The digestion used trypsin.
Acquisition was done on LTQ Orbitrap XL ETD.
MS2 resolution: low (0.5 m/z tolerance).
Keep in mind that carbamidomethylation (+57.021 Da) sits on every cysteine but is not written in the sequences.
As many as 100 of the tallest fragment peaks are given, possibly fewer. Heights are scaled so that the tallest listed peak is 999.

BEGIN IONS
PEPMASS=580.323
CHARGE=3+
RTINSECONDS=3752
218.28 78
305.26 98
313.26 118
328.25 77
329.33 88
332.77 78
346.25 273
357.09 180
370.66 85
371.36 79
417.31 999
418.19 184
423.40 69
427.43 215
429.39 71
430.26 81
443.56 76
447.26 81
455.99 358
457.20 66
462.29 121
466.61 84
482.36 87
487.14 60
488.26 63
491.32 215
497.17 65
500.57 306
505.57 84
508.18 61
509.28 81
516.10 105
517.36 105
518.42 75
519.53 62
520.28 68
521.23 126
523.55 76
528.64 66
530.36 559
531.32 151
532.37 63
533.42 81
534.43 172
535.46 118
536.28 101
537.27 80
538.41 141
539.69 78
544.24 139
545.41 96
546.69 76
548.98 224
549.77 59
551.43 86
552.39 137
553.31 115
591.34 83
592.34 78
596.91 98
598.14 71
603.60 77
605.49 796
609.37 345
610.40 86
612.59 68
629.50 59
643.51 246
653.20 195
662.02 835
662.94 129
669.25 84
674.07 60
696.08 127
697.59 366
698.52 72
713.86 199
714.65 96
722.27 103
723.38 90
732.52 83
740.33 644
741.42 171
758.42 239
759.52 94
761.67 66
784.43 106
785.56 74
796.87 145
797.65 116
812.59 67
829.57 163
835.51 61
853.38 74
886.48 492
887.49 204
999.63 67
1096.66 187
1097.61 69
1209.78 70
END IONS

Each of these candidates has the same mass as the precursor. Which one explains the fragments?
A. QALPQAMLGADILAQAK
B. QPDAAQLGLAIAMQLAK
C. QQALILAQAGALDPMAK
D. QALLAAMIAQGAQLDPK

QALPQAMLGADILAQAK, option A.

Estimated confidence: firm
What each peak is:
mz,ion
218.28,y2
313.26,b3
328.25,y3-H2O
346.25,y3
417.31,y4
418.19,y4 isotope
427.43,b8 2+
455.99,b9 2+
482.36,b10-H2O 2+
491.32,b10 2+ or y10-H2O 2+
500.57,y10 2+
520.28,b5-H2O
521.23,b5-NH3
530.36,y5
531.32,y5 isotope
538.41,b5
548.98,b11 2+
591.34,b6-H2O
605.49,b12 2+
609.37,b6
610.40,b6 isotope
643.51,y6
662.02,b13 2+
697.59,b14 2+
713.86,y14 2+
740.33,b7
741.42,b7 isotope
758.42,y7
759.52,y7 isotope
829.57,y8
835.51,b8-H2O
853.38,b8
886.48,y9
887.49,y9 isotope
999.63,y10
1096.66,b11
1097.61,b11 isotope
1209.78,b12